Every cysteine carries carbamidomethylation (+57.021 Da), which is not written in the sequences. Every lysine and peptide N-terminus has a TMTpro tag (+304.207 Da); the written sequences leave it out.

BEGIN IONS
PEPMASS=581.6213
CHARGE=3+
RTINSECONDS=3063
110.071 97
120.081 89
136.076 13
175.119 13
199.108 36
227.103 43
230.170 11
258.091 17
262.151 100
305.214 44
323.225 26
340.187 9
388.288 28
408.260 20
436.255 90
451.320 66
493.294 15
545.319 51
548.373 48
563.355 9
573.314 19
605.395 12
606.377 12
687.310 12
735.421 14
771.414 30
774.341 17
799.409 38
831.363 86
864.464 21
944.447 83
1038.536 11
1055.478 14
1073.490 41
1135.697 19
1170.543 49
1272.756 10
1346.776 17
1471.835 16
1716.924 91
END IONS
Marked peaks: 262.151 (y_2) | 110.071 (immonium H) | 436.255 (b_1) | 120.081 (immonium F) | 831.363 (y_7) | 944.447 (y_8) | 545.319 (a_2) | 1170.543 (y_10) | 305.214 (tag ion) | 227.103 (int. PE) | 1073.490 (y_9) | 799.409 (b_4) | 199.108 (int. PE-CO) | 771.414 (a_4) | 408.260 (a_1) | 573.314 (b_2) | 774.341 (y_6) | 1055.478 (y_9-H2O) | 136.076 (immonium Y) | 175.119 (y_1) | 687.310 (y_5) | 1038.536 (b_7-H2O) | 340.187 (int. PEL)
Leading candidate: MHPELGSFYDSR
Certainty: almost certain, 99%
Also possible: none close
Modifications: only the fixed ones | Chemical formula: C71[13C]7H116N18[15N]2O23S | Precursor mass error: +0.1 ppm | Share of listed intensity explained: 70% | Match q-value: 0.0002 | Measured neutral mass: 1741.842 Da

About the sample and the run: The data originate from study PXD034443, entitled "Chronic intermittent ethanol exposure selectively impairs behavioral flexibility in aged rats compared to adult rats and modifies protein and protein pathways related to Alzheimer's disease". The sample was sourced from Rattus norvegicus. Sample details: material: hippocampus; time: aged (70 weeks old at start); tmt mix: ethanol gavage and water gavage rats; fraction: 24. The protease used was trypsin. Note that the instrument was Q Exactive HF.